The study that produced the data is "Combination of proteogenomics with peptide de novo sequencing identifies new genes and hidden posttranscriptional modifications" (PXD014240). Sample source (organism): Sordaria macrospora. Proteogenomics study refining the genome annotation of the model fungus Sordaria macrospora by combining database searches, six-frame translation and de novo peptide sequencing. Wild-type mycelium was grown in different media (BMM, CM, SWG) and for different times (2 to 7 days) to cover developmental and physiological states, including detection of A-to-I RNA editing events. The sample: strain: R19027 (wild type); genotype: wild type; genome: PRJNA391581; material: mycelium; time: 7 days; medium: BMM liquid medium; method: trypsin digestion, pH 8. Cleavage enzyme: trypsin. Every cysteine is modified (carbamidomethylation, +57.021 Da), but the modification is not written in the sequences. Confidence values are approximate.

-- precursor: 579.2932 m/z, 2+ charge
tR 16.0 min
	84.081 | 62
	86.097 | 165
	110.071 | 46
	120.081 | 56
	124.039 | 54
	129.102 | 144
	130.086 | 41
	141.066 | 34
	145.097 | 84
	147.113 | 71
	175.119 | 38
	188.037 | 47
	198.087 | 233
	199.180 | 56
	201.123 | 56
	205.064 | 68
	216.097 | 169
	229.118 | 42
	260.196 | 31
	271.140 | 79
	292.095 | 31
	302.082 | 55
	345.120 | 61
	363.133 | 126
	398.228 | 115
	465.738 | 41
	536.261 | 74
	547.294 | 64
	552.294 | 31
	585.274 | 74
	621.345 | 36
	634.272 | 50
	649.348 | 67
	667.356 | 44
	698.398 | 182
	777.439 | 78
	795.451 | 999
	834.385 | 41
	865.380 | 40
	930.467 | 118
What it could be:
1. ASGM[Oxidation]PPFGHIK	very strong, 99%
Mods: oxidation on M4
Chemical formula: C52H80N14O14S
Calculated mass: 1156.5699 Da
Precursor error: +1.7 ppm
Cleavages seen: 5 of 10
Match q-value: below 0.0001
Species: Sordaria macrospora
Neutral mass: 1156.572 Da
Order taken from the database: A1-G3, P6-H9
Interpreted peaks: {"Imm-K-17": 84.081, "Imm-L/I": 86.097, "Imm-H": 110.071, "Imm-F": 120.081, "y1-18": 129.102, "y1-17": 130.086, "b2-18": 141.066, "y1": 147.113, "b3-18": 198.087, "int GM[Oxidation]": 205.064, "b3": 216.097, "y2": 260.196, "int SGM[Oxidation]": 292.095, "b4-18": 345.120, "b4": 363.133, "y7^2+": 398.228, "int PPFGH": 536.261, "prec-64^2+": 547.294, "int PFGHI": 552.294, "int PPFGHI": 649.348, "y6": 698.398, "y7": 795.451, "b9-64": 834.385}